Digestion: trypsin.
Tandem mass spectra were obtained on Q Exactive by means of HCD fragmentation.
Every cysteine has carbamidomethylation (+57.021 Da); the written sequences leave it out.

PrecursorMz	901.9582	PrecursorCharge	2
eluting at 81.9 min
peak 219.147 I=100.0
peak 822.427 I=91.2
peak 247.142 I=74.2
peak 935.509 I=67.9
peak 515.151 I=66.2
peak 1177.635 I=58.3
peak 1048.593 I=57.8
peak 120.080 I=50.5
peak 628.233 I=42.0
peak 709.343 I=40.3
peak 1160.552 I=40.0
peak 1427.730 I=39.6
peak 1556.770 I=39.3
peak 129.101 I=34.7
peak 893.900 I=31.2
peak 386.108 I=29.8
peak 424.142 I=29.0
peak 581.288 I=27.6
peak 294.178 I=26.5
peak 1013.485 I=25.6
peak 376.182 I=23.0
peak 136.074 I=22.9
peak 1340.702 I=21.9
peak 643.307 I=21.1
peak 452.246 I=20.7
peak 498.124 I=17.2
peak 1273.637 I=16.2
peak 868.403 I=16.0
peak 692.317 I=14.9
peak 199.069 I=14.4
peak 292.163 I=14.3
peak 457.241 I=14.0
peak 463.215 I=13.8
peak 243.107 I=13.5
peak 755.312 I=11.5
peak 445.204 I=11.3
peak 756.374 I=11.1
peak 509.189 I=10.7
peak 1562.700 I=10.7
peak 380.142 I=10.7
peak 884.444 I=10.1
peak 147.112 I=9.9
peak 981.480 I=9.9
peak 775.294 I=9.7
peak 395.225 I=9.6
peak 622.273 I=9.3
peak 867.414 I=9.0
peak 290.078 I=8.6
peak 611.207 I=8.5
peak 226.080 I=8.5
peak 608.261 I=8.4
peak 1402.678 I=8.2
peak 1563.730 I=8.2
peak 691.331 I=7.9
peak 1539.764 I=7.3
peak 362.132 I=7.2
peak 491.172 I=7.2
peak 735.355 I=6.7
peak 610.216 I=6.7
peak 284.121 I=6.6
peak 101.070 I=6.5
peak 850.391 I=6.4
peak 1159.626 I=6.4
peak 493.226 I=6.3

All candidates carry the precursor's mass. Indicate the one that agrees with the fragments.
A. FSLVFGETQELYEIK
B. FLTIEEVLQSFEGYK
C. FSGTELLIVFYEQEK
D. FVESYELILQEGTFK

Pick D, FVESYELILQEGTFK.

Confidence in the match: high
Matched peaks:
mz,ion
101.070,Imm-Q
120.080,Imm-F
129.101,y1-H2O+
136.074,Imm-Y
147.112,y1+
219.147,a2+
247.142,b2+
294.178,y2+
362.132,int ESY-H2O
376.182,b3+
380.142,int ESY
395.225,y3+
445.204,b4-H2O+
452.246,y4+
463.215,b4+
493.226,int SYEL
581.288,y5+
608.261,b5-H2O+
691.331,y6-H2O+
692.317,y6-NH3+
709.343,y6+
755.312,b6+
822.427,y7+
850.391,b7-H2O+
868.403,b7+
935.509,y8+
981.480,b8+
1048.593,y9+
1159.626,y10-H2O+
1177.635,y10+
1340.702,y11+
1427.730,y12+
1556.770,y13+